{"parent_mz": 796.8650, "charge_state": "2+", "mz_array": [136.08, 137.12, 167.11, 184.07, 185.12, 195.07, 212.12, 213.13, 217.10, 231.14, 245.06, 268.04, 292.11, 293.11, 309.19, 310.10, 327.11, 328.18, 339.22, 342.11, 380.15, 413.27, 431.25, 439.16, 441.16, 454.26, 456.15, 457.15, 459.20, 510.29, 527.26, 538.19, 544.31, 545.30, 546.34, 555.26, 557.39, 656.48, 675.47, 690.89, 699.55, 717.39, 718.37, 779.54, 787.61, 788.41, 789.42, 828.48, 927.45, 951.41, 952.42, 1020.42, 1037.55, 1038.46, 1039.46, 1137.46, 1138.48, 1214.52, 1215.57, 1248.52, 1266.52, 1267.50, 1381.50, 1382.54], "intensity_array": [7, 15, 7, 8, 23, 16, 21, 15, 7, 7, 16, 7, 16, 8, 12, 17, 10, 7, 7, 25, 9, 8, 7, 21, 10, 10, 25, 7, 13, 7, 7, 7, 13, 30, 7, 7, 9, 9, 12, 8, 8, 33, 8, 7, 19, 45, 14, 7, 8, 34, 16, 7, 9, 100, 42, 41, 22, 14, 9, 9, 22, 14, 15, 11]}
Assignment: NPDEVSYAGDNFVR[Label:13C(6)15N(4)] [0.99]
Mods: a heavy SILAC label on R14 | Calculated mass: 1591.7142 Da | Mass error: +0.8 ppm | Backbone bonds with an ion: 10 of 13 | Stretches of unproven order: N1-P2, G9-D10, F12-V13
Identified fragments:
* 136.08 = Y immonium
* 167.11 = y1-H2O
* 184.07 = a2
* 185.12 = y1
* 195.07 = b2-NH3
* 212.12 = b2
* 309.19 = b3-H2O
* 310.10 = b3-NH3
* 327.11 = b3
* 413.27 = y3-H2O
* 431.25 = y3
* 439.16 = b4-NH3
* 456.15 = b4
* 457.15 = b4 isotope
* 538.19 = b5-NH3
* 545.30 = y4
* 546.34 = y4 isotope
* 555.26 = b5
* 717.39 = y6
* 718.37 = y6 isotope
* 788.41 = y7
* 789.42 = y7 isotope
* 951.41 = y8
* 952.42 = y8 isotope
* 1038.46 = y9
* 1039.46 = y9 isotope
* 1137.46 = y10
* 1138.48 = y10 isotope
* 1248.52 = y11-H2O
* 1266.52 = y11
* 1267.50 = y11 isotope
* 1381.50 = y12
* 1382.54 = y12 isotope

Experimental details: The sample was obtained from Homo sapiens. The spectra were recorded on Orbitrap Fusion. Low-resolution MS/MS; allow 0.5 m/z on fragment masses.